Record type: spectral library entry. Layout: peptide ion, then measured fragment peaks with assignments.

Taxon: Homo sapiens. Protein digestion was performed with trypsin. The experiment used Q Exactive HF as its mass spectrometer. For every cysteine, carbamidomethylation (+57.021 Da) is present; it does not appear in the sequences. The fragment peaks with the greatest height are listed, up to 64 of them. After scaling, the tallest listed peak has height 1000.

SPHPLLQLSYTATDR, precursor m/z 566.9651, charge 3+
120.081 / 312
126.091 / 391
129.102 / 169
130.065 / 112
130.087 / 123
136.075 / 1000 imm. Y
147.113 / 112
157.097 / 120 a2
159.077 / 110
159.092 / 280
172.074 / 90
175.119 / 605 y1
183.149 / 131
185.092 / 132 b2
187.144 / 354
201.123 / 148 int. LS
215.138 / 152
221.127 / 157
223.108 / 255 y4-NH3++
231.310 / 96
235.118 / 279 int. PH
242.149 / 117 int. LQ
252.649 / 109
296.502 / 90
300.118 / 169
322.149 / 198 b3
323.188 / 96 b6++
330.194 / 129
331.703 / 127
348.201 / 145 int. HPL
365.897 / 93
374.167 / 95 y3-NH3
387.217 / 190 b7++
391.192 / 275 y3
461.285 / 150 int. HPLL
462.231 / 661 y4
470.580 / 101
504.296 / 95 a5
532.289 / 239 b5
546.078 / 90
563.279 / 965 y5
589.338 / 169
596.036 / 93
617.359 / 97
637.242 / 137
645.370 / 407 b6
645.490 / 145
653.137 / 119
661.735 / 101
708.320 / 116 y6-H2O
718.420 / 103
719.430 / 161
726.340 / 667 y6
727.327 / 159
741.378 / 105
773.430 / 427 b7
795.362 / 177 y7-H2O
813.374 / 771 y7
814.363 / 262
918.492 / 124
926.448 / 207 y8
947.544 / 166
956.522 / 119 b9-NH3
1225.571 / 105
Reliability: 99%

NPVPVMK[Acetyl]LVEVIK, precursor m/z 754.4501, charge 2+
110.071 / 28
120.081 / 40
125.072 / 26
126.091 / 57 imm. K(ac)-NH3
129.103 / 66 y1-H2O
130.086 / 32 y1-NH3
147.113 / 87 y1
169.133 / 187 int. PV-CO
184.108 / 36 a2
189.123 / 41
195.077 / 228 b2-NH3
197.129 / 138 int. PV
206.129 / 77
212.103 / 462 b2
212.334 / 124
249.122 / 25
252.134 / 356
260.197 / 54 y2
265.166 / 23
266.149 / 25
276.136 / 32
277.119 / 65
293.161 / 172 b3-H2O
294.144 / 1000 b3-NH3
302.153 / 63 int. MK[Acetyl]
311.171 / 743 b3
320.164 / 34
342.202 / 27 int. LVE
345.196 / 60
359.264 / 19 y3
383.267 / 26 int. K[Acetyl]LV
415.239 / 70 int. MK[Acetyl]L
441.269 / 22 int. LVEV
449.717 / 20
470.284 / 23
488.308 / 68 y4
497.278 / 20
498.273 / 240 int. PVMK[Acetyl]
514.306 / 70 int. VMK[Acetyl]L
523.435 / 19
554.352 / 27
583.365 / 45
587.376 / 75 y5
588.372 / 23
599.367 / 158 y10++
611.360 / 282 int. PVMK[Acetyl]L
643.348 / 35
682.434 / 37
700.459 / 94 y6
710.427 / 204 int. PVMK[Acetyl]LV
740.388 / 21
742.423 / 45
811.483 / 23
839.469 / 256
870.566 / 78 y7
910.549 / 43
921.528 / 26 b8
938.539 / 213
952.557 / 24
1001.597 / 150 y8
1051.613 / 36
1100.675 / 36 y9
1197.728 / 737 y10
1296.798 / 25 y11
Reliability: 99%

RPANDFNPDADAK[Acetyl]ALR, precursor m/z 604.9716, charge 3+
124.864 / 168
126.091 / 326 imm. K(ac)-NH3
163.006 / 204
166.342 / 167
171.148 / 208
175.120 / 237 y1
213.085 / 379 int. PD
279.717 / 183
304.101 / 713
439.244 / 193 b4
521.747 / 218
554.264 / 1000 b5
600.377 / 597 y5
701.336 / 374 b6
711.796 / 295
715.413 / 408 y6
786.442 / 571 y7
815.373 / 325 b7
902.468 / 226
988.499 / 237
998.526 / 467 y9
1465.482 / 250
1504.571 / 235
Reliability: 99%

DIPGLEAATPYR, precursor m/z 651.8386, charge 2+
105.544 / 254
110.072 / 470
115.066 / 225
120.081 / 1000
127.086 / 270 int. PG-CO
129.103 / 273
133.086 / 295
136.076 / 523 imm. Y
155.082 / 821 int. PG
159.091 / 288
173.128 / 304
175.119 / 286 y1
201.123 / 738 a2
307.890 / 255
320.160 / 303
537.784 / 281 y10++
607.318 / 349 y5
678.358 / 552 y6
807.397 / 460 y7
920.491 / 343 y8
977.502 / 671 y9
1074.559 / 501 y10
Reliability: 99%

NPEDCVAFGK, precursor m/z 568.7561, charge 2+
84.045 / 384 imm. E-H2O
84.081 / 964 imm. K-NH3
86.097 / 448
87.496 / 185
110.071 / 456
112.394 / 203
120.081 / 290 imm. F
121.747 / 216
126.091 / 670
129.102 / 1000 y1-H2O
136.076 / 271
138.249 / 214
147.114 / 257 y1
204.134 / 405 y2
295.115 / 236
319.641 / 246
351.201 / 758 y3
422.237 / 592 y4
512.228 / 280
521.300 / 234 y5
Reliability: 99%

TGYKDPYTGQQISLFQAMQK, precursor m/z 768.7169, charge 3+
159.076 / 230 b2
173.129 / 256
177.111 / 301
190.766 / 155
190.787 / 184
213.508 / 735
243.122 / 304
276.132 / 324 int. FQ
287.145 / 194
304.104 / 211
347.166 / 208
364.181 / 184
406.209 / 477 y3
477.247 / 356 y4
547.260 / 366
556.251 / 180 b10++
562.833 / 245
565.260 / 288 b5
605.305 / 338 y5
620.286 / 183 b11++
620.780 / 253
675.305 / 201 int. PYTGQQ
752.378 / 537 y6
825.373 / 377 b7
926.425 / 250 b8
952.494 / 1000 y8
953.482 / 520
1065.570 / 441 y9
1093.461 / 210
1111.483 / 218
1169.871 / 201
1569.434 / 210
1872.567 / 172
Reliability: 99%